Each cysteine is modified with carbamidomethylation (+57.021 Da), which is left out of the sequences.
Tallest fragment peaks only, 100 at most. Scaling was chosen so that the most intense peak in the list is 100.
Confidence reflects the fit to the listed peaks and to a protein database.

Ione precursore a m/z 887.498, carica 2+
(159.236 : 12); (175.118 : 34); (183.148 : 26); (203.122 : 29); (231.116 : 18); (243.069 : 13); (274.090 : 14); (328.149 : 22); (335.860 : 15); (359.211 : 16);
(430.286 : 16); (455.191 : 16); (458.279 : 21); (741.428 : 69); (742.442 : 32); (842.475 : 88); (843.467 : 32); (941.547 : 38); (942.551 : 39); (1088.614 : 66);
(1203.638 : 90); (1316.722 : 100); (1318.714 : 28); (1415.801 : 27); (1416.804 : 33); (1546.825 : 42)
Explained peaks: y(1)+ at 175.118, y(7)+ at 741.428, y(8)+ at 842.475, y(9)+ at 941.547, y(10)+ at 1088.614, y(11)+ at 1203.638, y(12)+ at 1316.722, y(13)+ at 1415.801, y(14)+ at 1546.825, b(3)+ at 359.211, b(4)+ at 458.279, a(4)+ at 430.286, int(VM-CO) at 203.122, int(VM) at 231.116, y(9)+ isotope at 942.551, y(13)+ isotope at 1416.804
First choice: KVMVLDFVTPTPLGTR
Certainty: 99%
Competing matches: none found
Molecular formula: C81H136N20O22S
Theoretical neutral mass: 1772.9859 Da
Intensity explained: 78%
Backbone bonds with an ion: 9 of 15
From protein: Thioredoxin reductase 1, cytoplasmic (TXNRD1, Q16881)
Protein's organism: Homo sapiens
Observed mass: 1772.981 Da
Order not shown by the fragments: K1-V2, P10-T15

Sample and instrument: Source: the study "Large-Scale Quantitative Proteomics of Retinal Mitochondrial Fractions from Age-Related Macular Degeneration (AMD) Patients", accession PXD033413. The sample was taken from Homo sapiens. Experimental condition: material: retinal pigment epithelium, organelle-enriched fraction; clinical group: early AMD (Minnesota Grading System stage 2). Proteolytic enzyme: trypsin. Data acquired on Orbitrap Fusion Lumos.